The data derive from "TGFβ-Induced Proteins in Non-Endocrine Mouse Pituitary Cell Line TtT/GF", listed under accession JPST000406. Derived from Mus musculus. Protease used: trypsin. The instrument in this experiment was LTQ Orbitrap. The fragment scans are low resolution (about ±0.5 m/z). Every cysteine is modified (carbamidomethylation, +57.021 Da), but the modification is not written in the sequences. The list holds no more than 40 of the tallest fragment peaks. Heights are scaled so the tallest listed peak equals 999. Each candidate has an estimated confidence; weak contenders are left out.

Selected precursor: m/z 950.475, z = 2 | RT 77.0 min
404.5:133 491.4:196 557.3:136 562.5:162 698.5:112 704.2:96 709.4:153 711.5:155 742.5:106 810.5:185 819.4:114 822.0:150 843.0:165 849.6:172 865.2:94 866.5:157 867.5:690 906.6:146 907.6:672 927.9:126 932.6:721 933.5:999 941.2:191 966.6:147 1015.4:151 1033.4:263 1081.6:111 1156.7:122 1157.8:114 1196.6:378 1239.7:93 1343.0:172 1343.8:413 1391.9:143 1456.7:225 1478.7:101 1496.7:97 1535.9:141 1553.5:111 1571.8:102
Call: SQLDLFDDVGTFASGPPK(+6) (prob. 99%)
PTMs: a heavy SILAC label on K18 | Elemental formula: C79[13C]6H128N20O29 | Theoretical neutral mass: 1898.9357 Da | Explained intensity: 51% | Backbone bonds with an ion: 13 of 17 | Residues whose order the peaks leave open: S1-Q2, G15-K18
Ion assignments: y4 at 404.5 | y5 at 491.4 | y6 at 562.5 | y7 at 709.4 | y8 at 810.5 | y9 at 867.5 | y10 at 966.6 | y11 at 1081.6 | y12 at 1196.6 | y13 at 1343.8 | y14 at 1456.7 | y15 at 1571.8 | y16++ at 843.0 | b5 at 557.3 | b6 at 704.2 | b7 at 819.4 | b9 at 1033.4 | b14 at 1496.7 | y9-H2O at 849.6 | b9-H2O at 1015.4 | b14-H2O at 1478.7 | b15-H2O at 1535.9 | a8 at 906.6